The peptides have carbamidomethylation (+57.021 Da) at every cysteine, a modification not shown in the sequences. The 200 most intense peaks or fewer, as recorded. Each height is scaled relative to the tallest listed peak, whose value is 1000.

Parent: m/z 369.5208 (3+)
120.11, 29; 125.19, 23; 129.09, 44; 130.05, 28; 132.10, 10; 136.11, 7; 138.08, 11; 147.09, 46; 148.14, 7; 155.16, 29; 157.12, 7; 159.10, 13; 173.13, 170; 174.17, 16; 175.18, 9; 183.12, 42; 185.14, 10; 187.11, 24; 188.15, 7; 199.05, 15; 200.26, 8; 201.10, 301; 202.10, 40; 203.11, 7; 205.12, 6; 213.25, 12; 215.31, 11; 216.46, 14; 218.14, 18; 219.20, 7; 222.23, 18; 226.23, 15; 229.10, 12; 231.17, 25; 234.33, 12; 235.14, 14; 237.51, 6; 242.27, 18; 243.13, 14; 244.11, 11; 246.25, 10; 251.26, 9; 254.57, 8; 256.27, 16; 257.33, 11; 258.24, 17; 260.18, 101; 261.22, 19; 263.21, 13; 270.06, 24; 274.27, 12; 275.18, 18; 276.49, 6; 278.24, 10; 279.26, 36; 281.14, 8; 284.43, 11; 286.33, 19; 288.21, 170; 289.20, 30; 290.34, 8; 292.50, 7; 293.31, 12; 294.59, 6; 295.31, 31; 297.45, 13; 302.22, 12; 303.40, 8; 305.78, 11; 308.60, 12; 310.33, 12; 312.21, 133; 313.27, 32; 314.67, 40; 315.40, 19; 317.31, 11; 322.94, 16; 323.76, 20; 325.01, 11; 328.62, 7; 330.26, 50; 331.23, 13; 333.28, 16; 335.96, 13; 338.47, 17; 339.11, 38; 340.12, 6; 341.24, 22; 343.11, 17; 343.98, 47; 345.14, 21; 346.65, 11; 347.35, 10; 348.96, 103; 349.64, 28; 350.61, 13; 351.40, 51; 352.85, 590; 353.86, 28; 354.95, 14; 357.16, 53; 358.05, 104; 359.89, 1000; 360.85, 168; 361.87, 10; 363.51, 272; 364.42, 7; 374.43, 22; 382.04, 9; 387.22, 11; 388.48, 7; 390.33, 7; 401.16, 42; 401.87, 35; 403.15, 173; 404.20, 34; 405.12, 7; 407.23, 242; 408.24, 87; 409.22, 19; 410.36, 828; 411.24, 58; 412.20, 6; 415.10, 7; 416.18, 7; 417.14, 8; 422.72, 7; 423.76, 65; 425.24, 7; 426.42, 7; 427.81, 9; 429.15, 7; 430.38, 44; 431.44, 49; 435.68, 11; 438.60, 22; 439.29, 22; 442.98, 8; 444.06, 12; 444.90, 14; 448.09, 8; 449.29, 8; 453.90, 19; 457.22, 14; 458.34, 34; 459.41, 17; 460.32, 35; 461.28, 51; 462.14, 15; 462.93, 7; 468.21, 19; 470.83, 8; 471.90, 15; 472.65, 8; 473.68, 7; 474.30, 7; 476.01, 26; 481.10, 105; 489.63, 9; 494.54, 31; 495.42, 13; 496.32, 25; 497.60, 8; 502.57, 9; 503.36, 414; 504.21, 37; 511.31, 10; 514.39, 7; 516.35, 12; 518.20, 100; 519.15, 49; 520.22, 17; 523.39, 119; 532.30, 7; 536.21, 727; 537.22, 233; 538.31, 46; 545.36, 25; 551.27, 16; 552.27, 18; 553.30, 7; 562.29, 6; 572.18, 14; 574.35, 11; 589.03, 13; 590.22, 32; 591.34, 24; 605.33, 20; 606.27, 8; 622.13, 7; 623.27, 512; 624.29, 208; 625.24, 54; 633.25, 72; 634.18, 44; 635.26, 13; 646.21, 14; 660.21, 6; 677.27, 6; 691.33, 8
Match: TWDDKSVQK [0.99]
Elemental formula: C48H75N13O17; Precursor error: +0.2 ppm; Share of listed intensity explained: 28%; Cleavages seen: 6 of 8; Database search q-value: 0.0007
Labelled peaks:
y7^2+ 410.36
y6^2+ 352.85
y8^2+ 503.36
precursor-18^3+ 363.51
b3 403.15
b2 288.21
b8^2+ 481.10
b4 518.20
y4 461.28
y1 147.09
b3 iso1 404.20
y4 iso1 462.14

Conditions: The material is from Magallana gigas. The sample: material: gill mitochondria; extract: phosphoprotein-enriched mitochondrial proteins. Peptides were produced with trypsin as the protease. Fragment tolerance: 0.5 m/z.